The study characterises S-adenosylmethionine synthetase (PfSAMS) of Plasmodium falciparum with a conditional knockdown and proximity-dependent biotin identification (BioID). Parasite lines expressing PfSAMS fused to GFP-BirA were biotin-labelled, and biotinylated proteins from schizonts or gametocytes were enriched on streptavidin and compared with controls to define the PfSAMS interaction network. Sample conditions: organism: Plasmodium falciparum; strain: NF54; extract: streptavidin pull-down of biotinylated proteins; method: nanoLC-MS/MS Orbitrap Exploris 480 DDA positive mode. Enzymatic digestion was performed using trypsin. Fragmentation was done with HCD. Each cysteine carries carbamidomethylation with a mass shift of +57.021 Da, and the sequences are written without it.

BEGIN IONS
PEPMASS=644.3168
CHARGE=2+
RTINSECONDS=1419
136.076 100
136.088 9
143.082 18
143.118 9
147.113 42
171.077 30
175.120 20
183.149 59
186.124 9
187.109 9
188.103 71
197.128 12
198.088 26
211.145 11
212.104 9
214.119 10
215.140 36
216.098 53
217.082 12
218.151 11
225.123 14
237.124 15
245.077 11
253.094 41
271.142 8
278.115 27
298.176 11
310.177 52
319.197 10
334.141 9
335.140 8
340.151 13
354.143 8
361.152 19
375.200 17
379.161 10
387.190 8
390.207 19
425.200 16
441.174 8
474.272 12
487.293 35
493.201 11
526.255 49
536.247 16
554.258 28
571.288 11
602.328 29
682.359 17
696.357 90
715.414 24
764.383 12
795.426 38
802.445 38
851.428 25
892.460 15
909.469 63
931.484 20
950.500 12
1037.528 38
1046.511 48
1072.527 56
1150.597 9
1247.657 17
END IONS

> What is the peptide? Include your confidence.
{"NTYNVGITDYK": "firm"}

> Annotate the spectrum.
136.076: imm. Y, 147.113: y1, 186.124: NV-CO internal, 188.103: a2, 197.128: IT-H2O internal, 198.088: b2-H2O, 214.119: NV internal, 215.140: IT internal, 216.098: b2, 217.082: TD internal, 271.142: NVG internal, 278.115: YN internal, 310.177: y2, 361.152: b3-H2O, 379.161: b3, 387.190: GITD internal, 425.200: y3, 493.201: b4, 526.255: y4, 696.357: y6, 795.426: y7, 909.469: y8, 1072.527: y9
Likely also present: HDTSLKPISVSYNPATAK (3+), giving 218.151: y2, 253.094: b2, 319.197: y3, 354.143: b3, 441.174: b4, 554.258: b5, 851.428: y8, 950.500: y9, 1037.528: y10, 1247.657: y12